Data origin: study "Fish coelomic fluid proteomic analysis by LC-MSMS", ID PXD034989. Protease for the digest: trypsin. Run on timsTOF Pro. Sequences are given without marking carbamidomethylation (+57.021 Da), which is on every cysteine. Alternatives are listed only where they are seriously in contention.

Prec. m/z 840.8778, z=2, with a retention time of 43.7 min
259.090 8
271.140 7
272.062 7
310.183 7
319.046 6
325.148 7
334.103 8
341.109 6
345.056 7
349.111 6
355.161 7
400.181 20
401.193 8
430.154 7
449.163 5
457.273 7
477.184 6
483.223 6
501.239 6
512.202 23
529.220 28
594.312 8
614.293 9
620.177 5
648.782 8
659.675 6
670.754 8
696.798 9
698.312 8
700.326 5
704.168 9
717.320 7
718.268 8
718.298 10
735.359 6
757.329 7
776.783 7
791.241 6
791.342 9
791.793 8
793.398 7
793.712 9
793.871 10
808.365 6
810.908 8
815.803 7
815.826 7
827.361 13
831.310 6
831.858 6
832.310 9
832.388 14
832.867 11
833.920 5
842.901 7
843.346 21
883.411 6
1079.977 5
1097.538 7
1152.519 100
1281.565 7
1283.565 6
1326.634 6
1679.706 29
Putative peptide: VGNEEPEVECDIYK, probability 0.90
Mods: only the fixed ones
Calculated monoisotopic mass: 1679.7349 Da
Precursor mass error: +3.7 ppm
Protein: Zinc finger CCCH domain-containing protein 13-like (LOC113065217, A0A6P6M6S0)
Order taken from the database: G2-N3, P6-V8, C10-K14
Matched peaks:
mz,ion
271.140,b3
400.181,b4
430.154,internal GNEE
512.202,b5-NH3
529.220,b5
696.798,y11-H2O++
698.312,y5
791.342,y13++
827.361,y6
831.858,p-H2O++
1152.519,y9
1281.565,y10